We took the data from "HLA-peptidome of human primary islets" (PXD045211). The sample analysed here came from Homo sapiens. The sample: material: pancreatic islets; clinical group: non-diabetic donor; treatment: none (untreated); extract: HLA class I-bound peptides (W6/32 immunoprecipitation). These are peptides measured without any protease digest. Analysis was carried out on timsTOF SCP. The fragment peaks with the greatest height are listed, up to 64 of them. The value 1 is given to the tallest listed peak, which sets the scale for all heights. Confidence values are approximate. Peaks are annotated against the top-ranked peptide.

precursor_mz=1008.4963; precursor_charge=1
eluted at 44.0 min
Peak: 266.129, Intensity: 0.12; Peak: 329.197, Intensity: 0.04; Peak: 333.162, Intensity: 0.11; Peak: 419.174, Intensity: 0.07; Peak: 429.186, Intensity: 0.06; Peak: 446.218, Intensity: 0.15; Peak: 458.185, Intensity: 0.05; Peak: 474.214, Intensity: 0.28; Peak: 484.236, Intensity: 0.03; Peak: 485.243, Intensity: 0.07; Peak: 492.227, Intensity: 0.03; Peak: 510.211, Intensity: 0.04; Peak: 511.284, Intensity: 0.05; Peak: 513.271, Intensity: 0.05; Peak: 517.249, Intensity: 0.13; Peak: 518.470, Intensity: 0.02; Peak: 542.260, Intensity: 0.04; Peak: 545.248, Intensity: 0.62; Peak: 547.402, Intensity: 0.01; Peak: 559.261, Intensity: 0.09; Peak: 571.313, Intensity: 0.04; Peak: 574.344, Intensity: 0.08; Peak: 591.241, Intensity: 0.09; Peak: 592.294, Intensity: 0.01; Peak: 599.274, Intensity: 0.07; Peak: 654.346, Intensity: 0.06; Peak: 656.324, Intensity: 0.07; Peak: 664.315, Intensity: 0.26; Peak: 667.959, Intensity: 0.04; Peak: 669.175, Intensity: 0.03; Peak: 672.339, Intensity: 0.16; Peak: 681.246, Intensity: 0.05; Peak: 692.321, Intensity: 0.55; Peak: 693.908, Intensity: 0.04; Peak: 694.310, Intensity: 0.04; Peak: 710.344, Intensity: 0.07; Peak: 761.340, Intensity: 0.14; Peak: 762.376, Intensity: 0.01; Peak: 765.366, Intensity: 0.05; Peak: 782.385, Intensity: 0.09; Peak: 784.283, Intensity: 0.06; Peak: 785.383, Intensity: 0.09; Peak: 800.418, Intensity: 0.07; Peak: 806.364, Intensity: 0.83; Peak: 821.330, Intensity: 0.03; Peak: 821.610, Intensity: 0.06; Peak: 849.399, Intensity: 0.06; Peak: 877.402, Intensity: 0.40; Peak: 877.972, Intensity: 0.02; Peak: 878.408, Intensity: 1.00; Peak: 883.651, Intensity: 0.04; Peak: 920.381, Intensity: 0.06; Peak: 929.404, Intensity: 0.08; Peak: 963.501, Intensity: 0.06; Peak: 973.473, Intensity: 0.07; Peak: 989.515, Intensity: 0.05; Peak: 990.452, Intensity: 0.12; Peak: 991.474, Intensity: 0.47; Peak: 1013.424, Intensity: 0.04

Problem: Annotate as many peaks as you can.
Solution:
ion	m/z
y7	800.418
b4	474.214
b5	545.248
b6	692.321
b7	806.364
b8	877.402
a4	446.218
a5	517.249
a8	849.399
p-NH3	991.474
int(QH)	266.129
int(AFN)	333.162
int(QHAF)	484.236

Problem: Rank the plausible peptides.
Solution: (pyro)-QPQHAFNAL (0.99)

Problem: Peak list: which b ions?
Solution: b4, b5, b6, b7 and b8.

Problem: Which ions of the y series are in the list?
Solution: y7.

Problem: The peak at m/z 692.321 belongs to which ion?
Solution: m/z 692.321 = b6; the first 6 residues (QPQHAF), charge 1+.